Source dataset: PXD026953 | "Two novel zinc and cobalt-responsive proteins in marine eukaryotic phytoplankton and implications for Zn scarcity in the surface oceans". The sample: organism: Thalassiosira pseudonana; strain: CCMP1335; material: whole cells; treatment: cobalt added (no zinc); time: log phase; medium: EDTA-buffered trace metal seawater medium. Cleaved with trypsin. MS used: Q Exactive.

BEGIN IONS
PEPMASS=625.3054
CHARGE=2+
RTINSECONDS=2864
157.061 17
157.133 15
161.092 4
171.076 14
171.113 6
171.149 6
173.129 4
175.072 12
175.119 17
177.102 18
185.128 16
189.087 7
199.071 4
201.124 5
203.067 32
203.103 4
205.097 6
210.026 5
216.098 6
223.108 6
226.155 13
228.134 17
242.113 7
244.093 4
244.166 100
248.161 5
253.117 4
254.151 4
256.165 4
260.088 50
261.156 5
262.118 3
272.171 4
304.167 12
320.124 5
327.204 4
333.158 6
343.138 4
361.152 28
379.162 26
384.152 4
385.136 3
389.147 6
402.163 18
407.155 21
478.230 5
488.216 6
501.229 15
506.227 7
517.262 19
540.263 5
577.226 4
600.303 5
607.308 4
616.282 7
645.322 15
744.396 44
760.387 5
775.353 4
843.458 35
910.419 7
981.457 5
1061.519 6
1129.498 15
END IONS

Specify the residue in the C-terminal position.
Lysine [K].

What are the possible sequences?
- SDGFVVQTGDPK: 99%

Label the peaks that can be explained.
175.072	a2
177.102	int. GF-CO
203.067	b2
205.097	int. GF
226.155	y2-H2O
228.134	int. VQ
244.166	y2
260.088	b3
304.167	int. GFV
320.124	int. DGF
327.204	int. VVQ
379.162	a4
389.147	b4-H2O
402.163	int. QTGD
407.155	b4
478.230	a5
488.216	b5-H2O
506.227	b5
517.262	y5
645.322	y6
744.396	y7
843.458	y8

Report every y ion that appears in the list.
y2, y5, y6, y7 and y8.

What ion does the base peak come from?
m/z 244.166 is assigned as y2, that is, the last 2 residues (PK), charge 1+.